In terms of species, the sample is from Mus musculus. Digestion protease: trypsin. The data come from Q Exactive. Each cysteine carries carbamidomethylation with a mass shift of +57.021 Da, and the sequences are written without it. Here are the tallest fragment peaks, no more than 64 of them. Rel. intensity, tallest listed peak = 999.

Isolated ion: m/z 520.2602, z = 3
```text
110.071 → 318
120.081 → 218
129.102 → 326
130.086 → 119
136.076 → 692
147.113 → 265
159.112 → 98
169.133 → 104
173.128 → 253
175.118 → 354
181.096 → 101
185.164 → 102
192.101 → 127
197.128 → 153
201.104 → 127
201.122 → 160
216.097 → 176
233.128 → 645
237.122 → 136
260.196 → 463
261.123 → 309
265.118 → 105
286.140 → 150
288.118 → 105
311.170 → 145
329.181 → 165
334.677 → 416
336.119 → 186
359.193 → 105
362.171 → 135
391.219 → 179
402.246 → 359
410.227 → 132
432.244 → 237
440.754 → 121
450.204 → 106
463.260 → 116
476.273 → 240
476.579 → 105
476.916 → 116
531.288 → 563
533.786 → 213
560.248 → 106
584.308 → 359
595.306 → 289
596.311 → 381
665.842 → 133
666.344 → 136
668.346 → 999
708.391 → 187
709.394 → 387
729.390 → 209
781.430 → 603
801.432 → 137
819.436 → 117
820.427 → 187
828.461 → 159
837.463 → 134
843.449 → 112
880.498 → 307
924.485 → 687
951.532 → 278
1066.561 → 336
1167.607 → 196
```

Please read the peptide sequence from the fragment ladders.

Precursor: m/z 520.2602; charge: 3+; neutral mass: 1557.759 Da.

Take water plus a proton (19.018) as the start and read the y series from the C-terminus:
y1 175.118: +156.100 = R
y3 402.246: +227.128 = tentatively A + R, or L/I + N, or Q + V, order unknown
y4 531.288: +129.042 = E
y5 668.346: +137.058 = H
y6 781.430: +113.084 = L/I
y7 880.498: +99.068 = V
y8 951.532: +71.034 = A
y9 1066.561: +115.029 = D
y10 1167.607: +101.046 = T
Last y -> MH+ (whole peptide): 391.16 = a gap that this step does not resolve

That gives <gap 391.16>TDAVLHE<gap 227.128>R; these steps do not settle the rest. Read L as L or I.

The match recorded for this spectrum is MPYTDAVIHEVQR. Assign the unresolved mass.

Gap 391.16 -> MPY (391.157)
Gap 227.128 -> VQ (227.127)
Calculated mass 1557.761 Da; observed 1557.759 Da.

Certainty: confident
Ions assigned: 110.07: imm. H | 136.08: imm. Y | 175.12: y1+ | 201.10: a2+ | 233.13: int PY-CO | 237.12: int YT-CO | 261.12: int PY | 265.12: int YT | 286.14: int DAV | 288.12: int TDA | 334.68: y5++ | 362.17: int PYT | 391.22: y6++ | 402.25: y3+ | 432.24: y7-NH3++ | 440.75: y7++ | 476.27: y8++ | 476.58: y12+++ | 476.92: y12+++ isotope | 531.29: y4+ | 533.79: y9++ | 584.31: y10++ | 665.84: y11++ | 666.34: y11++ isotope | 668.35: y5+ | 781.43: y6+ | 880.50: y7+ | 951.53: y8+ | 1066.56: y9+ | 1167.61: y10+